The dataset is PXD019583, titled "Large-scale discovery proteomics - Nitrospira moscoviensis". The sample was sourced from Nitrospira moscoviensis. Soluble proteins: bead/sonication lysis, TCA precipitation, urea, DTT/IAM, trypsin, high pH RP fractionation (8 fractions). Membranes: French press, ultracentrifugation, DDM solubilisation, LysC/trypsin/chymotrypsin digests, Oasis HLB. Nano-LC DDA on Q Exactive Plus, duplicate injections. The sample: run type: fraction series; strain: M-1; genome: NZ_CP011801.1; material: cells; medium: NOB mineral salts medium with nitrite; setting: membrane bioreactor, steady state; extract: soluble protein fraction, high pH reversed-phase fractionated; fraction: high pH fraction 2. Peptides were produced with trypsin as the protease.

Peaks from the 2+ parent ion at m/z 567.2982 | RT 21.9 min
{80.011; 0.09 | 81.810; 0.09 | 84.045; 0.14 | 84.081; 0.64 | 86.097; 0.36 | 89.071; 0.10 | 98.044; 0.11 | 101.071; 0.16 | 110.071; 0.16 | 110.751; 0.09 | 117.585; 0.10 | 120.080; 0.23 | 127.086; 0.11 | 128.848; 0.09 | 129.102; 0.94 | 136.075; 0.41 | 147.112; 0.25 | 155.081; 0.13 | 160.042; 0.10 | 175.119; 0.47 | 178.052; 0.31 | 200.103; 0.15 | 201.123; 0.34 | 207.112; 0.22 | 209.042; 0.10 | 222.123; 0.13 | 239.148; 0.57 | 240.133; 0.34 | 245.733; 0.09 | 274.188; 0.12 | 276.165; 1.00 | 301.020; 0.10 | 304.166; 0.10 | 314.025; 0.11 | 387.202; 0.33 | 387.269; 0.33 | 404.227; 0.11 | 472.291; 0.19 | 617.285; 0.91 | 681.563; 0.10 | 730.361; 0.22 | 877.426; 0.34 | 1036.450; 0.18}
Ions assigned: y1 +R at 175.119, y2 +T at 276.165, y5 +PED at 617.285, y6 +I at 730.361, y7 +F at 877.426, b3 +QKF at 404.227, b2-H2O at 239.148, b2-NH3 at 240.133, b3-NH3 at 387.202, a1 at 101.071, imm(E-H2O) at 84.045, imm(K-NH3) at 84.081, imm(L/I) at 86.097, imm(F) at 120.080
Top candidate: QKFIPEDTR - almost certain, 99%
PTMs: none | Chemical formula: C50H80N14O16 | Calculated mass: 1132.5877 Da | Mass error: -5.1 ppm | Intensity explained: 52% | Cleavages seen: 5 of 8